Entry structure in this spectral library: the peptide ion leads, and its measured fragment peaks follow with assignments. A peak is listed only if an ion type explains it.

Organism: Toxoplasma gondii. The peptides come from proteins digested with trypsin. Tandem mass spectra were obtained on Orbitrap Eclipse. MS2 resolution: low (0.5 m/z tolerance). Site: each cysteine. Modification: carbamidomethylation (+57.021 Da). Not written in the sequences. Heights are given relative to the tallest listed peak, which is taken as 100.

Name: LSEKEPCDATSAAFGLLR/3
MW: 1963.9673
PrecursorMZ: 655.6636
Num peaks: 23
120.1 30 immonium F
173.1 31 a2+
175.1 22 y1+
312.2 21 b3-H2O+
458.3 62 y4+ or b4+
480.3 25 b8++
557.3 30 b10-H2O++
587.4 21 b5+
601.1 23 b11-H2O++
605.5 100 y5+
606.5 18 y5+ M+1
641.5 17 y12++
676.5 89 y6+
677.5 30 y6+ M+1
747.5 57 y7+
748.6 27 y7+ M+1
830.5 20 b16-H2O++
834.6 83 y8+
835.6 34 y8+ M+1
926.8 17 y17++
935.6 34 y9+
936.6 23 y9+ M+1
1030.5 18 b9+
Chance of being right: 99%